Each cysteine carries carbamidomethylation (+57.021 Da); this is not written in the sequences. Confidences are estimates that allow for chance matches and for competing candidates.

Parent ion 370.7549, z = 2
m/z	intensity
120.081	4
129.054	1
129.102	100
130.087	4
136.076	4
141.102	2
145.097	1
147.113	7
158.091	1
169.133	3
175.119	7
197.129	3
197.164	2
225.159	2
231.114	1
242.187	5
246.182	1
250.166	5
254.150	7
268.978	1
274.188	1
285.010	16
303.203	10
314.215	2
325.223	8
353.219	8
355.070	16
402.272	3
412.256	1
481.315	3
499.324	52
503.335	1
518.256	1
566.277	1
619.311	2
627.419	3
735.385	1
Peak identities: 147.113 y1, 246.182 y2, 303.203 y3, 402.272 y4, 499.324 y5, 250.166 y5++, 627.419 y6, 314.215 y6++, 242.187 b2, 129.102 y1-H2O, 130.087 y1-NH3, 225.159 b2-NH3, 254.150 int. PVG, 325.223 int. KPV, 353.219 int. PVGV
Sequences that fit: {"LKPVGVK": "99%"}
Modifications: none
Chemical formula: C35H65N9O8
Calculated monoisotopic mass: 739.4956 Da
Precursor mass error: -0.5 ppm
Share of listed intensity explained: 74%
Cleavages seen: 6 of 6
Protein: Sushi domain-containing protein (LOC127362481, A0A8P4GD71)
Position in protein: 323-329
Order taken from the database: none

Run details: Sample origin: Dicentrarchus labrax. Sample conditions: material: blood serum. Digestion protease: trypsin. What were the spectra measured on? Orbitrap Exploris 480.